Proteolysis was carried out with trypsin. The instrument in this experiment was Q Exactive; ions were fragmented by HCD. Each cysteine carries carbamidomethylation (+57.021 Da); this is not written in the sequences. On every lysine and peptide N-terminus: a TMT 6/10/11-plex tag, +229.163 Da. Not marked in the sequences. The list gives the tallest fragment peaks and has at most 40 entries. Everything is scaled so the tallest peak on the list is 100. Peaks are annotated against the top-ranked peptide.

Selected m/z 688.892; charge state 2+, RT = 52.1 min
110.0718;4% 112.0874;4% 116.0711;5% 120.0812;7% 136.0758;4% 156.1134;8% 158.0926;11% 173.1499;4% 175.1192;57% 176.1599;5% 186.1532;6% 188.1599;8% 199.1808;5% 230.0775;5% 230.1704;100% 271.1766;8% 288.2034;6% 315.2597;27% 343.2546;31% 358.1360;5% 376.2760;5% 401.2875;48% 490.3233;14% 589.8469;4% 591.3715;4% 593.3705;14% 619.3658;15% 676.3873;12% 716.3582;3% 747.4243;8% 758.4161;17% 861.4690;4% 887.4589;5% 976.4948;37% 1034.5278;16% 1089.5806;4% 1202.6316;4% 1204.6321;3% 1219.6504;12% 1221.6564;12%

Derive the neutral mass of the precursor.
1375.769 Da, where the mass equals 2 times (m/z − 1.00728).

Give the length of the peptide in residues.
10 residues in total.

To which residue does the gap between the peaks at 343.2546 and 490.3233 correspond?
Difference 147.0687, in line with phenylalanine (F) (residue mass 147.0684).

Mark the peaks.
mz,ion
112.0874,Imm-R-NH3
120.0812,Imm-F
158.0926,y1-NH3
175.1192,y1
230.0775,internal ND
230.1704,whole tag
271.1766,y2-NH3
288.2034,y2
315.2597,a1
343.2546,b1
358.1360,internal GAND
401.2875,y3
490.3233,b2
591.3715,a3
619.3658,b3
676.3873,b4
747.4243,b5
758.4161,y7
861.4690,b6
887.4589,y8
976.4948,b7
1034.5278,y9
1089.5806,b8

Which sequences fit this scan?
  IFEGANDILR: 0.99

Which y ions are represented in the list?
y1, y2, y3, y7, y8 and y9.

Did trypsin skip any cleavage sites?
Zero missed sites.

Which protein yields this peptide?
Very long-chain specific acyl-CoA dehydrogenase, mitochondrial (Acadvl, P50544), residues 461 to 470.

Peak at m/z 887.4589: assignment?
The ion observed at m/z 887.4589 is y8. It represents the last 8 residues (EGANDILR), charge 1+.